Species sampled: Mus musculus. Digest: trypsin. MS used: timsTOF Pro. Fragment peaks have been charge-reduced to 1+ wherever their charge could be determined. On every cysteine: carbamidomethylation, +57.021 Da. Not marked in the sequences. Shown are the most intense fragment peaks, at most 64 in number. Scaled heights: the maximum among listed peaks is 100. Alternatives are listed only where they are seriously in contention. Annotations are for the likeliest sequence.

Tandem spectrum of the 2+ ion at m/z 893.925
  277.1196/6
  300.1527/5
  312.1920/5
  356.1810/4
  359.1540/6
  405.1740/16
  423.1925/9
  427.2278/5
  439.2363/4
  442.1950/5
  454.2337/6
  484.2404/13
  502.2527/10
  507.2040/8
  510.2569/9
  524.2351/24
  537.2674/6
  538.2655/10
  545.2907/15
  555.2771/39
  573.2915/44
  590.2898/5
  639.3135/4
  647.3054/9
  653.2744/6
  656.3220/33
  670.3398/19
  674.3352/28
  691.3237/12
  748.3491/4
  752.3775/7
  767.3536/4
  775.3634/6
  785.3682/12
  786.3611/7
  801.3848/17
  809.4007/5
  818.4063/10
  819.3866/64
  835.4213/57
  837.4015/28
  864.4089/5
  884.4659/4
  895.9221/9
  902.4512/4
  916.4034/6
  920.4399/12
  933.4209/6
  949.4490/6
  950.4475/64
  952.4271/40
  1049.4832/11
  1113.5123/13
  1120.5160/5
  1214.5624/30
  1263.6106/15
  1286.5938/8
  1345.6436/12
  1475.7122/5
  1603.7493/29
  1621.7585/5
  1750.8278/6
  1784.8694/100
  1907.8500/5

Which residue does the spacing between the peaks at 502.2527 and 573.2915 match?
The gap amounts to 71.0388; the matching residue is alanine (A) at residue mass 71.0371.

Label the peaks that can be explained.
423.19 -> y3 +QEF, 524.24 -> y4 +T, 835.42 -> y6 +PK(hib), 950.45 -> y7 +D, 1113.51 -> y8 +Y, 1214.56 -> y9 +T, 300.15 -> b3 +GLE, 502.25 -> b5 +TT, 573.29 -> b6 +A, 674.34 -> b7 +T, 837.40 -> b8 +Y, 952.43 -> b9 +D, 1049.48 -> b10 +P, 1263.61 -> b11 +K(hib), 1621.76 -> b14 +TQE, 277.12 -> y2-H2O, 405.17 -> y3-H2O, 507.20 -> y4-NH3, 933.42 -> y7-NH3, 484.24 -> b5-H2O, 555.28 -> b6-H2O, 656.32 -> b7-H2O, 819.39 -> b8-H2O, 1603.75 -> b14-H2O, 545.29 -> a6, 809.40 -> a8, 312.19 -> int(PK(hib)), 359.15 -> int(TQE), 670.34 -> int(PK(hib)TQE)

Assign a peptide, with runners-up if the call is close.
GLETTATYDPK(hib)TQEF
How sure: probable
Close rivals: -

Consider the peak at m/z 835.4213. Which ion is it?
The ion y6 gives the peak at m/z 835.4213; it corresponds to the last 6 residues (PKTQEF), charge 1+.